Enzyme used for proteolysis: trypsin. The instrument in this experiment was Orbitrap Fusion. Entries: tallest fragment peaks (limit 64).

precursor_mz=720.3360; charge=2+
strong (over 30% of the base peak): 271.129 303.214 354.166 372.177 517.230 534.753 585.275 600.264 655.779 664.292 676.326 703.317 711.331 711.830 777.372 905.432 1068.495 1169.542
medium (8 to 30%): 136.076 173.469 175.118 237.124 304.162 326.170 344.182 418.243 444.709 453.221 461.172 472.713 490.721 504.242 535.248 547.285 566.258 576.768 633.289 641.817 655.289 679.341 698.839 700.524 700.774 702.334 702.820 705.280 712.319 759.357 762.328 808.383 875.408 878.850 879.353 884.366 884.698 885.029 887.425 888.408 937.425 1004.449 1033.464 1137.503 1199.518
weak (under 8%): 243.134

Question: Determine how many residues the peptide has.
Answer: 11 amino acid residues.

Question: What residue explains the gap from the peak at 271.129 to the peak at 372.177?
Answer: Between the peaks lies a gap of 101.048, matching threonine (T), for which the residue mass is 101.048.

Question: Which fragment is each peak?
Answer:
m/z 303.214: y(2)
m/z 418.243: y(3)
m/z 547.285: y(4)
m/z 676.326: y(5)
m/z 777.372: y(6)
m/z 905.432: y(7)
m/z 453.221: y(7)++
m/z 1068.495: y(8)
m/z 534.753: y(8)++
m/z 1169.542: y(9)
m/z 585.275: y(9)++
m/z 641.817: y(10)++
m/z 271.129: b(2)
m/z 372.177: b(3)
m/z 759.357: y(6)-H2O
m/z 887.425: y(7)-H2O
m/z 888.408: y(7)-NH3
m/z 444.709: y(7)-NH3++
m/z 576.768: y(9)-NH3++
m/z 354.166: b(3)-H2O
m/z 517.230: b(4)-H2O
m/z 243.134: a(2)
m/z 344.182: a(3)
m/z 711.331: precursor-H2O++
m/z 711.830: precursor-NH3++
m/z 136.076: immonium Y

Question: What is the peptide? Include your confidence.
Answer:
#1 (+27.99)-ELTYQTEEDRK, probability 0.90

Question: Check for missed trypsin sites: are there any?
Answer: After R10; 1 in total.

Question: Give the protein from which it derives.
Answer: Myosin-2 (MYH2, Q9TV63), residues 1853 to 1863; the same sequence is also encoded elsewhere (other genes: 41).

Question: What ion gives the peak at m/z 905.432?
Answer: At m/z 905.432 the ion is y(7), which denotes the last 7 residues (QTEEDRK), charge 1+.